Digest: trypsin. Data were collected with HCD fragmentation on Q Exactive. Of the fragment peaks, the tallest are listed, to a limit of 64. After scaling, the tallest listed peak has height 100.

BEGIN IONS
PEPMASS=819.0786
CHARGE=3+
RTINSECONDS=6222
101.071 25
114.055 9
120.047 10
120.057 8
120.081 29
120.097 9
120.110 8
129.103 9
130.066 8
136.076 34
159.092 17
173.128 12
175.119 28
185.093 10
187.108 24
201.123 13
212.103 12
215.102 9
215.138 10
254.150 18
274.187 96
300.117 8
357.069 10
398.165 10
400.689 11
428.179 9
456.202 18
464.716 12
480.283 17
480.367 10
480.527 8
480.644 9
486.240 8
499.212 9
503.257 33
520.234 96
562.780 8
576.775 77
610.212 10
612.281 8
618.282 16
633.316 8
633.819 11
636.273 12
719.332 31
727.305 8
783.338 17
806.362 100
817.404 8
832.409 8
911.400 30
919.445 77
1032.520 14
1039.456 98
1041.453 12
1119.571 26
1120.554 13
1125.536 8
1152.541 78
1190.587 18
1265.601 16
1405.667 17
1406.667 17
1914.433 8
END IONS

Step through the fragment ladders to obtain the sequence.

Neutral mass 2454.214 Da (precursor m/z 819.0786, 3+).

y series from the C-terminal end, starting value H2O + H+ (19.018):
y1 175.119: +156.101 = R
y2 274.187: +99.068 = V
y4 503.257: +229.070 = a gap that may be D + N (this step gives no order)
y5 618.282: +115.025 = D
y6 719.332: +101.050 = T
y7 806.362: +87.030 = S
y8 919.445: +113.083 = L/I
y9 1032.520: +113.075 = L/I
y10 1119.571: +87.051 = S
MH+ exceeds the last y ion by 1335.65, corresponding to an open gap

From the N-terminus, the b series, with one proton (1.007) as its origin:
b1 114.055: +113.048 = A with the terminal +42.01
b2 185.093: +71.038 = A
b3 300.117: +115.024 = D
b4 428.179: +128.062 = Q
b5 499.212: +71.033 = A
b6 636.273: +137.061 = H
b7 783.338: +147.065 = F
b8 911.400: +128.062 = Q
b9 1039.456: +128.056 = Q
b10 1152.541: +113.085 = L/I

Given the precursor mass, the b ion at 1152.541 and the y ion at 1119.571 break bonds that are 184.12 apart: a gap that may be A + L/I (this step gives no order)

So far the sequence reads [+42.0106]-AADQAHFQQL[184.12]SLLSTD[229.070]VR, with masses in place of the unread parts. Leu and Ile weigh the same, so both are written L.

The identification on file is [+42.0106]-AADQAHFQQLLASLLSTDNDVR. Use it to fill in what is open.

LA accounts for the 184.12 gap (calc. 184.121).
ND accounts for the 229.070 gap (calc. 229.070).
The whole peptide comes to 2454.214 Da, against 2454.214 measured.

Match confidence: 99%
Matched peaks: {"imm(Q)": 101.071, "b1": 114.055, "imm(F)": 120.081, "internal-SL-28": 173.128, "y1": 175.119, "b2": 185.093, "internal-DV-28": 187.108, "internal-SL": 201.123, "internal-DV": 215.102, "y2": 274.187, "b3": 300.117, "b4": 428.179, "b8^2": 456.202, "b5": 499.212, "y4": 503.257, "b9^2": 520.234, "b10^2": 576.775, "y5": 618.282, "b11^2": 633.316, "b11^2+i": 633.819, "b6": 636.273, "y6": 719.332, "b7": 783.338, "y7": 806.362, "b8": 911.400, "y8": 919.445, "y9": 1032.520, "b9": 1039.456, "y10": 1119.571, "b10": 1152.541, "y11": 1190.587, "b13-18": 1405.667, "b13-17": 1406.667}